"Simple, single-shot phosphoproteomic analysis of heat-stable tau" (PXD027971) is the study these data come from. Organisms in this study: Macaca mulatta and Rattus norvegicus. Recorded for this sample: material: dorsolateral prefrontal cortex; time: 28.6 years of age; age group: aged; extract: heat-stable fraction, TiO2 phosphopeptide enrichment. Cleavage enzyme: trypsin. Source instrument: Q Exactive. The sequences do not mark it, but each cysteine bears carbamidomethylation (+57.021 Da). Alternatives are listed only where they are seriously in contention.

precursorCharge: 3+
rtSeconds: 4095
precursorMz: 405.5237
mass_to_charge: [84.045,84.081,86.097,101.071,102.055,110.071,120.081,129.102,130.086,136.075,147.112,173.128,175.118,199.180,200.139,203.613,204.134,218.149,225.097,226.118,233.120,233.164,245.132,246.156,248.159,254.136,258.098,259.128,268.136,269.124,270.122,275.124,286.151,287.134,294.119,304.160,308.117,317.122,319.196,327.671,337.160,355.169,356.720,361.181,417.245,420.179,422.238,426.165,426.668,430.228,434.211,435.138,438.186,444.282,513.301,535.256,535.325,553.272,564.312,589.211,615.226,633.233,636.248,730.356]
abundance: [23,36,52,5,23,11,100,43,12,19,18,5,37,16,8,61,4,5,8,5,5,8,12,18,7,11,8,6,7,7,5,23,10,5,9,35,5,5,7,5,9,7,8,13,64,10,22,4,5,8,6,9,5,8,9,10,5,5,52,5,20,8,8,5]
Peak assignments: y1 +R = 175.118 | y2 +E = 304.160 | y3 +L = 417.245 | y4 +F = 564.312 | b2 +ER = 286.151 | y2-17 = 287.134 | b2-17 = 269.124 | b3-98 = 355.169 | b3-18 = 435.138 | b5-98 = 553.272 | b5-18 = 633.233 | b5-18^2+ = 317.122 | a1 = 102.055 | immonium E-18 = 84.045 | immonium L/I = 86.097 | immonium F = 120.081
Hits: {"ERS(+79.97)PTFLER": "98%"}
PTMs: phosphorylation on S3; Chemical formula: C49H80N15O19P; Theoretical neutral mass: 1213.5493 Da; Error: +0.0 ppm; Share of listed intensity explained: 45%; Bonds covered: 5 of 8; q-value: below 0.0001